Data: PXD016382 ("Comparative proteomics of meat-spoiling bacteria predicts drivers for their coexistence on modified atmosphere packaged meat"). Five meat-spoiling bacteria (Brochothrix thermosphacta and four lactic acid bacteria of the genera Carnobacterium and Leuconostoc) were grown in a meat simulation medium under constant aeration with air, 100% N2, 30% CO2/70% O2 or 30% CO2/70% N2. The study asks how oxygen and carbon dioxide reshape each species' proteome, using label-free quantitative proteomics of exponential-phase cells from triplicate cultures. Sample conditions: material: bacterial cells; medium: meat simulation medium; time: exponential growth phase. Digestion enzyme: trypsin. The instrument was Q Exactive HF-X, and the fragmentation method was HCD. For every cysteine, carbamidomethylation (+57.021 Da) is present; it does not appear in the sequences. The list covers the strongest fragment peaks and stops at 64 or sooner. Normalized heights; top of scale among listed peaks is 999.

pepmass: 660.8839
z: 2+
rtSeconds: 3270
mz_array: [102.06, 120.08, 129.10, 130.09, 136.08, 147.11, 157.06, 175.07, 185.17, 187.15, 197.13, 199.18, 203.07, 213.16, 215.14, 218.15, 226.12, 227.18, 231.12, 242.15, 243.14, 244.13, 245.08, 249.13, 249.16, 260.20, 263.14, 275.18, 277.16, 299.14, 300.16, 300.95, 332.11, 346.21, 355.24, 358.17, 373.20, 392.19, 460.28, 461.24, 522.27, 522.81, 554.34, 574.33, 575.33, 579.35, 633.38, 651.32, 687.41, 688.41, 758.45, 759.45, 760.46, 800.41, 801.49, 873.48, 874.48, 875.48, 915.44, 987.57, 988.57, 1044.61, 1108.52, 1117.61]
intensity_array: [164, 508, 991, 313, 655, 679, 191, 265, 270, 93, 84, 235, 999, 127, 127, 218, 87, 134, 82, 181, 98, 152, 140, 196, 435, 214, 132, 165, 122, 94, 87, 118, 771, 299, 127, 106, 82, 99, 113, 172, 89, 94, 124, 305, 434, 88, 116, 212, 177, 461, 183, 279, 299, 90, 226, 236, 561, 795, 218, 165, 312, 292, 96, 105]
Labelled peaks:
  147.11 y1
  218.15 y2
  460.28 y4
  688.41 y6
  801.49 y7
  1044.61 y9
  522.81 y9^2+
  579.35 y10^2+
  277.16 b2
  392.19 b3
  633.38 b5
  129.10 y1-H2O
  130.09 y1-NH3
  249.16 a2
  358.17 internal IDE
  102.06 Imm-E
  136.08 Imm-Y
Best match: YLDKLIDELAK
Estimated probability: 99%
Precursor error: +14.8 ppm | Share of listed intensity explained: 32% | Bonds covered: 8 of 10 | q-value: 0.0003 | Neutral mass: 1319.753 Da | Residues whose order the peaks leave open: I6-D7, E8-L9